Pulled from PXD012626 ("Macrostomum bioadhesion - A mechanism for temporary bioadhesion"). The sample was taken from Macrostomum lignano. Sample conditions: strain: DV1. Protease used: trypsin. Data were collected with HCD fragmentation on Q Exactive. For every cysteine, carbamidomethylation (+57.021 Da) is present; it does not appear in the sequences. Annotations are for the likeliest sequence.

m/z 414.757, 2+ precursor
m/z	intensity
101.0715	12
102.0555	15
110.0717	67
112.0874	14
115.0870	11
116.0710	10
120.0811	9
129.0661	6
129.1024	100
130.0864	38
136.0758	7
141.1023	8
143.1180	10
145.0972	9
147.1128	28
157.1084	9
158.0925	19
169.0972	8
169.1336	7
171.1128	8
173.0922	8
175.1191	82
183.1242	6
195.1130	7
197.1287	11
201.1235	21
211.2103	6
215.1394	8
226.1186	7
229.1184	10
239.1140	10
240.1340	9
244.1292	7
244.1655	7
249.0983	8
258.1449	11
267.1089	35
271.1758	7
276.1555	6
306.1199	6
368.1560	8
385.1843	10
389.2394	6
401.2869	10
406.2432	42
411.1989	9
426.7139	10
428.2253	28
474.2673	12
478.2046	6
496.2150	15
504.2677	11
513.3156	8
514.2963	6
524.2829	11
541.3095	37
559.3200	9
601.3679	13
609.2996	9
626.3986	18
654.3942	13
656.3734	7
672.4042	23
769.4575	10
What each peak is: 175.12 (y1), 406.24 (p-NH3²⁺), 541.31 (b5), 428.23 (b4), 672.40 (y6), 158.09 (y1-NH3), 626.40 (a6), 102.06 (imm E), 112.09 (imm R-NH3), 654.39 (b6), 601.37 (y5), 524.28 (b5-NH3), 401.29 (y3), 411.20 (b4-NH3), 157.11 (y1-H2O), 513.32 (a5), 271.18 (y2-NH3)
Candidates:
#1 RAAELIR 0.95
PTMs: none | Elemental formula: C35H65N13O10 | Calculated mass: 827.4977 Da | Bond coverage: 5 of 6 | Measured neutral mass: 827.499 Da | Residues the ladder does not order: A3-E4